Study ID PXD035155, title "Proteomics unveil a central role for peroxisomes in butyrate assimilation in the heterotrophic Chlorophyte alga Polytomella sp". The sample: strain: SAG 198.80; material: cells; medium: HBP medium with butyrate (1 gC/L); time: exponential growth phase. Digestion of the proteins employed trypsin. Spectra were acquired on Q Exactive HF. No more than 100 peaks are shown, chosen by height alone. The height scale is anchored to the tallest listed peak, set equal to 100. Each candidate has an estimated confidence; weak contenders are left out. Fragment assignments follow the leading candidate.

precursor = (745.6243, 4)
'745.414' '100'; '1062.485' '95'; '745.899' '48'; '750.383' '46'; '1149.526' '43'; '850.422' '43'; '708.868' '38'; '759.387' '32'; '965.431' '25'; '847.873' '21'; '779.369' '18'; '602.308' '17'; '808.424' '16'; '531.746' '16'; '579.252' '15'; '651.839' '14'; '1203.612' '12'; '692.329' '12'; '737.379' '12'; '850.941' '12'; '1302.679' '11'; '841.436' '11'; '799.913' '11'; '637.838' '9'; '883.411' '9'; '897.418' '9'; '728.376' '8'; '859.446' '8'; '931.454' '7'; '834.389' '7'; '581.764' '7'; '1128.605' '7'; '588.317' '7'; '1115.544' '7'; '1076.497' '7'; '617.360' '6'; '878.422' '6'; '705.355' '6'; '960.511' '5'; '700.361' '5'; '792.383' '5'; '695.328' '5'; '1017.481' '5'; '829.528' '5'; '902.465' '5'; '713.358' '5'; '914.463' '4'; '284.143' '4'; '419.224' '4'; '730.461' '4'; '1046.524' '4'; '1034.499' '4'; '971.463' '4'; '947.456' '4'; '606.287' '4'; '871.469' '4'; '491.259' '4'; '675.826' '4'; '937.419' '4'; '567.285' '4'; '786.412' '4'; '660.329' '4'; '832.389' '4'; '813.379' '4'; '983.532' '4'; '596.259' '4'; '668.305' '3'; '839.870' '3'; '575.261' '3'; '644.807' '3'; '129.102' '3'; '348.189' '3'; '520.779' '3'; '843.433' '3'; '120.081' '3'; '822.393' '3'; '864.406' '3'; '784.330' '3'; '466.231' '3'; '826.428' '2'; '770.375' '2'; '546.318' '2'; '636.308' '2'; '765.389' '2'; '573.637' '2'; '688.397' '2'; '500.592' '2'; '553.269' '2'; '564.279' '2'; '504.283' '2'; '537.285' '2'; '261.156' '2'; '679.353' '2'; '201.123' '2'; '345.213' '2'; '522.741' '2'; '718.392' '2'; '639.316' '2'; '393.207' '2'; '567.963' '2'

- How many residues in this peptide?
  The peptide has 29 residues.

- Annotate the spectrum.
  [(120.081, "F immonium"), (129.102, "y1-H2O"), (201.123, "internal TV"), (261.156, "y3"), (348.189, "y4"), (419.224, "y5"), (504.283, "b4"), (520.779, "b10²⁺"), (522.741, "y11-H2O²⁺"), (531.746, "y11²⁺"), (575.261, "y12²⁺"), (579.252, "y6"), (602.308, "b11²⁺"), (617.360, "b5"), (651.839, "b12²⁺"), (688.397, "b6"), (692.329, "y7"), (700.361, "b13-NH3²⁺"), (708.868, "b13²⁺"), (750.383, "b14-H2O²⁺"), (759.387, "b14²⁺"), (779.369, "y8"), (799.913, "b15-H2O²⁺"), (832.389, "y9-H2O"), (850.422, "y9"), (850.941, "b16-NH3²⁺"), (859.446, "b16²⁺"), (864.406, "y26³⁺"), (965.431, "y10"), (983.532, "b9"), (1062.485, "y11"), (1149.526, "y12"), (1203.612, "b11"), (1302.679, "b12")]

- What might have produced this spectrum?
  KLFDLAGHTGYVNTVTISPDASLC(cam)ASGGK (confidence 0.99)

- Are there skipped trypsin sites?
  The enzyme failed to cut after K1, giving a count of 1.

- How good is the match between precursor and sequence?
  m/z (calc) = 745.6275; error = -4.3 ppm.

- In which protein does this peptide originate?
  Guanine nucleotide-binding protein subunit beta-like protein (PPAR00522_LOCUS1000, A0A7S0UK89, Polytomella parva), residues 186 to 214.